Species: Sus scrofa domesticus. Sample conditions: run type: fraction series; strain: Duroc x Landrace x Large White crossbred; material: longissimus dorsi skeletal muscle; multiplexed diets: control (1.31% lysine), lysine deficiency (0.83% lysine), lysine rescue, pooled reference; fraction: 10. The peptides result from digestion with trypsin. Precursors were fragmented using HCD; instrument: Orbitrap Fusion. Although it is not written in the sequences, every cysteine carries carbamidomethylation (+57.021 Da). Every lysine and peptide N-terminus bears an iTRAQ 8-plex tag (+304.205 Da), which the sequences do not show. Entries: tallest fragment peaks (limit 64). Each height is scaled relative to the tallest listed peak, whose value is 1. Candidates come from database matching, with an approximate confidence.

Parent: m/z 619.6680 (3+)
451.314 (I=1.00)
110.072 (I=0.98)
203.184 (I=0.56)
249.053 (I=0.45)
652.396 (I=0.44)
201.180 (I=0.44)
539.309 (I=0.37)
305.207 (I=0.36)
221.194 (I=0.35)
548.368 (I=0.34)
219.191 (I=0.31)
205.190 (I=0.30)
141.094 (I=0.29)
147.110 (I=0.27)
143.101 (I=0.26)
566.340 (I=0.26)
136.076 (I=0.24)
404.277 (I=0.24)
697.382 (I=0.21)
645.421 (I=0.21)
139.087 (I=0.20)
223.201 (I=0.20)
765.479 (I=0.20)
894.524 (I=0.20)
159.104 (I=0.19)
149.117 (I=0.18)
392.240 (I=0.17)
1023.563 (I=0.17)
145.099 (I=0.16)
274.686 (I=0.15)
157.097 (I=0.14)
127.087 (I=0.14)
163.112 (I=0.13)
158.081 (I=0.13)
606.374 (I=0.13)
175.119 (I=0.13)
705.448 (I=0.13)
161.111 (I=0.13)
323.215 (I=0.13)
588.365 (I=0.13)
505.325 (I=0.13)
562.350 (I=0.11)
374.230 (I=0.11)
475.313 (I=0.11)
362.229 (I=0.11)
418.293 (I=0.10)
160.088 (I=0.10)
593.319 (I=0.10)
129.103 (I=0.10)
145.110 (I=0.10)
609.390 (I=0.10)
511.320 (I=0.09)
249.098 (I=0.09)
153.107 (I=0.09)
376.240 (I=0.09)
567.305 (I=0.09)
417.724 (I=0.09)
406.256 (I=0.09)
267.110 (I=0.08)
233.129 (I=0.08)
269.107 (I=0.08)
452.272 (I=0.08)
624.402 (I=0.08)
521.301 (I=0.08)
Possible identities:
  SFILEEHMDK (99%)
Precursor mass error: -7.6 ppm
Explained intensity: 33%
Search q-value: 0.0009
Peak assignments:
ion	m/z
immonium H	110.072
b1	392.240
y4(2+)	417.724
y1	451.314
a2	511.320
b2-H2O	521.301
b2	539.309
y2	566.340
a3	624.402
b3	652.396
y3	697.382
b4	765.479
b5	894.524
b6	1023.563